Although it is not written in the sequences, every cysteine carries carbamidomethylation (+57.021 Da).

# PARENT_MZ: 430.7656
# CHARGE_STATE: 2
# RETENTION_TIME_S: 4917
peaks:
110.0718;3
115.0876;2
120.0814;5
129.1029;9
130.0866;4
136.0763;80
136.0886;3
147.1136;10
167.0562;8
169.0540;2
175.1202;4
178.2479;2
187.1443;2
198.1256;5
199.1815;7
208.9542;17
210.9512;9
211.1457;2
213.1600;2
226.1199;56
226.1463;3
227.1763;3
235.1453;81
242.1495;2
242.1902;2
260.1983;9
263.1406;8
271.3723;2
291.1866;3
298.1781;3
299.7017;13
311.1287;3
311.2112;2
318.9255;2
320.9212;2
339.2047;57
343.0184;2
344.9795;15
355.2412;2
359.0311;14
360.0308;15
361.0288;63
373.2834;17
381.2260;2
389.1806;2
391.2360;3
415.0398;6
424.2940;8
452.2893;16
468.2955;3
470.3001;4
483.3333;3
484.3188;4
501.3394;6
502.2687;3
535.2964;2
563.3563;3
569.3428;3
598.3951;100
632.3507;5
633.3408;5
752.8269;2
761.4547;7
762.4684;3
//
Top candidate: VYPQILK
Posterior probability: 0.99
Not ruled out: none found
Mods: none; Formula: C42H69N9O10; Calculated monoisotopic mass: 859.5167 Da; Species: Caenorhabditis elegans; Precursor neutral mass: 859.517 Da; Residues whose order the peaks leave open: none
Marked peaks: 129.1029 -> y1-H2O | 130.0866 -> y1-NH3 | 136.0763 -> immonium Y | 147.1136 -> y1 | 198.1256 -> internal PQ-CO | 199.1815 -> internal IL-CO | 226.1199 -> internal PQ | 227.1763 -> internal IL | 235.1453 -> a2 | 242.1495 -> internal QI | 260.1983 -> y2 | 263.1406 -> b2 | 291.1866 -> y5-NH3^2 | 299.7017 -> y5^2 | 339.2047 -> internal PQI | 373.2834 -> y3 | 452.2893 -> internal PQIL | 483.3333 -> y4-H2O | 484.3188 -> y4-NH3 | 501.3394 -> y4 | 502.2687 -> internal YPQI | 598.3951 -> y5 | 761.4547 -> y6

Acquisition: Organism(s): Caenorhabditis elegans. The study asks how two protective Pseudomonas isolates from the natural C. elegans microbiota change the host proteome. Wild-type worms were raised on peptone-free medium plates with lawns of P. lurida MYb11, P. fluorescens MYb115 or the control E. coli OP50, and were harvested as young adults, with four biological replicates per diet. The sample: material: whole body; genotype: wild type; treatment: Pseudomonas lurida MYb11; time: 12 h post L4 (young adult); medium: peptone-free medium plates. Protein cleavage by trypsin. Note that the data were acquired on Orbitrap Fusion Lumos with HCD fragmentation.